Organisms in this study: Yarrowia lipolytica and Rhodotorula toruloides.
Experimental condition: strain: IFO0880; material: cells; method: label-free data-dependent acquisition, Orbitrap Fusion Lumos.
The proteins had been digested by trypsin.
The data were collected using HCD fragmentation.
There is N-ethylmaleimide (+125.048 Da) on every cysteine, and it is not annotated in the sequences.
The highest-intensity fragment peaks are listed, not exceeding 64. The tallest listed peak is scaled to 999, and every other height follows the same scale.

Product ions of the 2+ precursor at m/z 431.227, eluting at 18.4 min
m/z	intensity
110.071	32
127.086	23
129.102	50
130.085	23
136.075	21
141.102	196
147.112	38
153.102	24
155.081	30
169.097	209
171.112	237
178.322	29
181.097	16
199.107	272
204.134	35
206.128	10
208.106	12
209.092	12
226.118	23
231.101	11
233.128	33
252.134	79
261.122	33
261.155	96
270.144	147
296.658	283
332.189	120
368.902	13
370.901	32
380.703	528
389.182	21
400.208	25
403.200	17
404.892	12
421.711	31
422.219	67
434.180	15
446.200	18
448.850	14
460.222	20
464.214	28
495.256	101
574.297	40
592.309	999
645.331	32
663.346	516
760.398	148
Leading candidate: TPAPYAGGK - confident, 99%
Molecular formula: C39H60N10O12 | Calculated monoisotopic mass: 860.4392 Da | Share of listed intensity explained: 90% | Backbone bonds with an ion: 8 of 8 | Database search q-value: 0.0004 | Measured neutral mass: 860.439 Da
Fragment annotation: y6 = 592.309 | y8^2+ = 380.703 | y7 = 663.346 | y6^2+ = 296.658 | b2 = 199.107 | a2 = 171.112 | int PA = 169.097 | int PA-CO = 141.102 | y8 = 760.398 | b3 = 270.144 | y4 = 332.189 | y5 = 495.256 | y3 = 261.155 | b3-H2O = 252.134 | precursor-H2O^2+ = 422.219 | y1-H2O = 129.102 | y1 = 147.112 | y2 = 204.134 | int PY = 261.122 | int PY-CO = 233.128 | y1-NH3 = 130.085 | imm. Y = 136.075 | int PYAG = 389.182 | int PYAGG = 446.200 | int APYA = 403.200 | b2-H2O = 181.097